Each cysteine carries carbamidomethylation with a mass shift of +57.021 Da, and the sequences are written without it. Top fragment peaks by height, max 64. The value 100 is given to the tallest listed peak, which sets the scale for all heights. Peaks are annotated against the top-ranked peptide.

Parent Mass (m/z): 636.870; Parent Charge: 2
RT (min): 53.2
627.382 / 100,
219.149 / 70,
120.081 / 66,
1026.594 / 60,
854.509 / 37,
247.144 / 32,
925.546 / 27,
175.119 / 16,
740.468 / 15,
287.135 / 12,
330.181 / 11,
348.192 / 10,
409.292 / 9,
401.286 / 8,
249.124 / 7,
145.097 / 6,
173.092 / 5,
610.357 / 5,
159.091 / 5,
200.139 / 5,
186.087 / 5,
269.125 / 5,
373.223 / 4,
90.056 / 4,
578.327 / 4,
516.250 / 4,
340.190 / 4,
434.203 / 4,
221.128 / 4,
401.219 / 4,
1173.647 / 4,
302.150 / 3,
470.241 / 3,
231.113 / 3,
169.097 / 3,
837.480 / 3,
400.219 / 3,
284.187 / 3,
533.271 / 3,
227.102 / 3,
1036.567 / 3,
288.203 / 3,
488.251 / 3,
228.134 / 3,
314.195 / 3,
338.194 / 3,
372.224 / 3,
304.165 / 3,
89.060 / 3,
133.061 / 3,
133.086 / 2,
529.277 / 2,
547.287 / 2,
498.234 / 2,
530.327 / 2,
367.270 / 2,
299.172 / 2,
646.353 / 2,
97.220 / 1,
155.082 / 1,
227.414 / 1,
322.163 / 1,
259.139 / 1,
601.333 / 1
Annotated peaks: 175.12 = y1 +R; 288.20 = y2 +L; 401.29 = y3 +L; 530.33 = y4 +E; 627.38 = y5 +P; 314.20 = y5 2+; 740.47 = y6 +I; 854.51 = y7 +N; 925.55 = y8 +A; 1026.59 = y9 +T; 247.14 = b2 +VF; 348.19 = b3 +T; 533.27 = b5 +AN; 646.35 = b6 +I; 610.36 = y5-NH3; 837.48 = y7-NH3; 578.33 = y10-H2O 2+; 330.18 = b3-H2O; 401.22 = b4-H2O; 516.25 = b5-NH3; 219.15 = a2; 145.10 = int TA-CO; 155.08 = int TA-H2O; 173.09 = int TA; 186.09 = int AN; 200.14 = int NI-CO; 221.13 = int FT-CO; 227.10 = int PE; 228.13 = int NI; 231.11 = int FT-H2O; 249.12 = int FT; 269.13 = int TAN-H2O; 287.14 = int TAN; 299.17 = int ANI; 400.22 = int TANI; 434.20 = int FTAN; 120.08 = imm F
Proposed sequence: VFTANIPELLR (99%)
Modified residues: none; Chemical formula: C59H97N15O16; Calculated monoisotopic mass: 1271.7238 Da; Backbone bonds with an ion: 9 of 10; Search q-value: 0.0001; Source protein: Uncharacterized protein (MXAN_5685, Q1D0K0); Location: 158-168; Organism: Myxococcus xanthus; Residues whose order the peaks leave open: V1-F2

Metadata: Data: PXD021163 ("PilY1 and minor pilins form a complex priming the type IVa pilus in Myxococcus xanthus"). The sample was taken from Myxococcus xanthus DK 1622. The sample: strain: DK1622 derivative. Protease: trypsin. What were the spectra measured on? Q Exactive.